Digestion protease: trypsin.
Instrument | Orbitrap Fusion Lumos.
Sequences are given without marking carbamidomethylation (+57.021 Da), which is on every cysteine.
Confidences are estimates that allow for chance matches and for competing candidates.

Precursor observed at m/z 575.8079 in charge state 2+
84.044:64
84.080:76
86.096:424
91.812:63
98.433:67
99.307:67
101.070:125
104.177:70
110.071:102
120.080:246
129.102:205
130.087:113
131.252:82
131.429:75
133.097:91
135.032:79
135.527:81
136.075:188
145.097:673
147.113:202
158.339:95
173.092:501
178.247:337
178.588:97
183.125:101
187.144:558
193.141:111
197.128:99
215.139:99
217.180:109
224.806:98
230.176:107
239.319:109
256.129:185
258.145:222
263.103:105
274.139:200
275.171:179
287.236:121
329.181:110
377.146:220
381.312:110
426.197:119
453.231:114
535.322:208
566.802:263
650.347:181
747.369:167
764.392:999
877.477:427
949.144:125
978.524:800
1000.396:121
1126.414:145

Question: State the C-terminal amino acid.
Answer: Lysine, K.

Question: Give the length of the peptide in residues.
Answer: 10 amino acid residues.

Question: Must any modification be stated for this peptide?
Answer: None.

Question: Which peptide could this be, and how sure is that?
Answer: TATINDFLQK
Posterior probability: 99%

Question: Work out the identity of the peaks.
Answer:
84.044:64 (immonium Q-NH3)
84.080:76 (immonium K-NH3)
86.096:424 (immonium L/I)
91.812:63 (n/a)
98.433:67 (n/a)
99.307:67 (n/a)
101.070:125 (immonium Q)
104.177:70 (n/a)
110.071:102 (n/a)
120.080:246 (immonium F)
129.102:205 (y1-H2O)
130.087:113 (y1-NH3)
131.252:82 (n/a)
131.429:75 (n/a)
133.097:91 (n/a)
135.032:79 (n/a)
135.527:81 (n/a)
136.075:188 (n/a)
145.097:673 (a2)
147.113:202 (y1)
158.339:95 (n/a)
173.092:501 (b2)
178.247:337 (n/a)
178.588:97 (n/a)
183.125:101 (n/a)
187.144:558 (int(TI-CO))
193.141:111 (n/a)
197.128:99 (int(TI-H2O))
215.139:99 (int(TI))
217.180:109 (n/a)
224.806:98 (n/a)
230.176:107 (n/a)
239.319:109 (n/a)
256.129:185 (b3-H2O)
258.145:222 (y2-NH3)
263.103:105 (int(DF))
274.139:200 (b3)
275.171:179 (y2)
287.236:121 (n/a)
329.181:110 (int(TIN))
377.146:220 (int(NDF))
381.312:110 (n/a)
426.197:119 (n/a)
453.231:114 (n/a)
535.322:208 (y4)
566.802:263 (precursor-H2O^2+)
650.347:181 (y5)
747.369:167 (y6-NH3)
764.392:999 (y6)
877.477:427 (y7)
949.144:125 (n/a)
978.524:800 (y8)
1000.396:121 (n/a)
1126.414:145 (n/a)

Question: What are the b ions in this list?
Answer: b2 and b3.

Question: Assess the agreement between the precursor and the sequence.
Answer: The mass error is -1.5 ppm, as the calculated m/z is 575.8088.

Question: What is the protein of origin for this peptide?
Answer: Serine protease (CTM62_12530, A0A2D3LAG3), residues 240 to 249 (shared; other genes: 13).